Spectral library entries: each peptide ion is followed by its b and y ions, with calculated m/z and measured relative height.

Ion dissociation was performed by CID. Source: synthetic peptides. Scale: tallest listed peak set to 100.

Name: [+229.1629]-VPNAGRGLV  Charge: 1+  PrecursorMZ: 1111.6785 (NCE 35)
#1 994.600: 50 b8
#2 881.515: 20 b7
#3 824.494: 90 b6
#4 783.447: 100 y8
#5 686.394: 5 y7
#6 668.393: 15 b5
#7 611.371: 20 b4
#8 572.352: 19 y6
#9 540.334: 13 b3
#10 501.314: 8 y5
#11 444.293: 3 y4
#12 426.291: 1 b2
#13 329.239: 17 b1

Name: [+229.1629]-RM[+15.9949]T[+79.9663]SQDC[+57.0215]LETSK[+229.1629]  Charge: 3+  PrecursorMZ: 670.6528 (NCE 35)
#1 1296.630: 8 y9
#2 1209.598: 2 y8
#3 1081.540: 14 y7
#4 1044.438: 5 b6
#5 966.513: 55 y6
#6 929.411: 5 b5
#7 817.841: 3 b11++
#8 812.844: 1 y11++
#9 806.482: 26 y5
#10 801.353: 2 b4
#11 774.325: 6 b10++
#12 739.326: 1 y10++
#13 723.801: 56 b9++
#14 714.321: 10 b3
#15 693.398: 58 y4
#16 659.280: 33 b8++
#17 605.303: 8 y8++
#18 602.738: 24 b7++
#19 564.355: 74 y3
#20 541.273: 5 y7++
#21 533.307: 3 b2
#22 522.723: 100 b6++
#23 483.760: 5 y6++
#24 465.209: 19 b5++
#25 463.308: 39 y2
#26 403.745: 1 y5++
#27 401.180: 5 b4++
#28 386.271: 4 b1
#29 376.276: 22 y1
#30 357.664: 7 b3++
#31 282.681: 2 y3++
#32 267.157: 1 b2++
#33 232.158: 1 y2++

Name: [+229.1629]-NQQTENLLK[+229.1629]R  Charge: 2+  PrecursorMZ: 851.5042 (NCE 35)
#1 1527.890: 74 b9
#2 1358.795: 30 y9
#3 1230.737: 30 y8
#4 1170.632: 34 b8
#5 1102.678: 43 y7
#6 1057.548: 29 b7
#7 1001.630: 18 y6
#8 944.464: 22 b6
#9 872.588: 99 y5
#10 830.421: 100 b5
#11 764.448: 81 b9++
#12 758.545: 13 y4
#13 701.378: 14 b4
#14 679.901: 17 y9++
#15 645.461: 18 y3
#16 615.872: 4 y8++
#17 600.330: 36 b3
#18 551.843: 3 y7++
#19 532.377: 18 y2
#20 472.272: 40 b2
#21 436.798: 2 y5++
#22 344.213: 25 b1

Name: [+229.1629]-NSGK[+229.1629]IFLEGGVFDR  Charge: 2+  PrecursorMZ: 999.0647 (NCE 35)
#1 1823.010: 61 b13
#2 1707.983: 3 b12
#3 1653.916: 7 y13
#4 1566.884: 6 y12
#5 1560.915: 6 b11
#6 1509.863: 2 y11
#7 1461.847: 4 b10
#8 1404.825: 5 b9
#9 1347.804: 58 b8
#10 1218.761: 21 b7
#11 1152.605: 16 y10
#12 1105.677: 23 b6
#13 1039.521: 25 y9
#14 958.609: 29 b5
#15 912.009: 100 b13++
#16 892.452: 15 y8
#17 854.495: 11 b12++
#18 845.525: 33 b4
#19 827.462: 18 y13++
#20 783.946: 6 y12++
#21 780.961: 20 b11++
#22 779.368: 15 y7
#23 755.435: 3 y11++
#24 731.427: 31 b10++
#25 702.916: 9 b9++
#26 674.405: 17 b8++
#27 650.326: 70 y6
#28 609.884: 7 b7++
#29 593.304: 4 y5
#30 536.283: 2 y4
#31 488.267: 2 b3
#32 437.214: 3 y3
#33 431.245: 4 b2
#34 344.213: 5 b1

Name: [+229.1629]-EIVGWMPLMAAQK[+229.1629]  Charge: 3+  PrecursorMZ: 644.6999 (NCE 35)
#1 1155.643: 14 b8
#2 987.586: 14 y7
#3 945.507: 96 b6
#4 814.466: 39 b5
#5 777.449: 14 y5
#6 681.367: 4 y10++
#7 652.856: 4 y9++
#8 628.387: 29 b4
#9 575.371: 68 y3
#10 571.365: 21 b3
#11 559.817: 14 y8++
#12 504.334: 100 y2
#13 494.297: 71 y7++
#14 472.297: 36 b2
#15 445.770: 4 y6++
#16 389.228: 4 y5++
#17 376.276: 93 y1
#18 359.213: 14 b1
#19 323.708: 4 y4++

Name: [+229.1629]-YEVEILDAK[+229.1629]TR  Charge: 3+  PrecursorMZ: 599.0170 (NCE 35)
#1 1091.582: 29 b7
#2 1045.657: 2 y7
#3 976.555: 4 b6
#4 932.573: 3 y6
#5 863.471: 15 b5
#6 819.489: 86 y5
#7 810.966: 22 b10++
#8 760.442: 15 b9++
#9 750.387: 34 b4
#10 704.462: 8 y4
#11 701.909: 10 y10++
#12 637.388: 15 y9++
#13 633.424: 2 y3
#14 621.345: 7 b3
#15 587.853: 6 y8++
#16 523.332: 45 y7++
#17 522.276: 12 b2
#18 466.790: 4 y6++
#19 410.248: 4 y5++
#20 393.234: 4 b1
#21 352.734: 100 y4++
#22 276.167: 1 y2
#23 175.119: 2 y1

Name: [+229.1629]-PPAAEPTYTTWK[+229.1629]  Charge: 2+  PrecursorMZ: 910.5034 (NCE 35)
#1 1493.784: 40 y11
#2 1444.731: 12 b11
#3 1396.731: 7 y10
#4 1325.694: 15 y9
#5 1258.652: 12 b10
#6 1254.657: 21 y8
#7 1157.604: 10 b9
#8 1125.614: 100 y7
#9 1056.556: 10 b8
#10 1028.561: 6 y6
#11 927.514: 9 y5
#12 893.493: 8 b7
#13 792.445: 3 b6
#14 764.450: 17 y4
#15 747.396: 1 y11++
#16 695.393: 90 b5
#17 663.403: 18 y3
#18 566.350: 24 b4
#19 563.311: 4 y7++
#20 562.355: 21 y2
#21 495.313: 15 b3
#22 424.276: 1 b2
#23 376.276: 25 y1
#24 327.223: 1 b1

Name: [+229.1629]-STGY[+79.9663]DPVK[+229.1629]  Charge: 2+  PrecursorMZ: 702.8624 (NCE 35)
#1 1088.523: 3 y7
#2 1029.449: 13 b7
#3 987.475: 4 y6
#4 930.453: 2 y5
#5 833.328: 80 b5
#6 718.301: 2 b4
#7 687.424: 3 y4
#8 572.397: 100 y3
#9 475.344: 2 y2
#10 418.250: 3 b2
#11 376.276: 24 y1
#12 317.202: 3 b1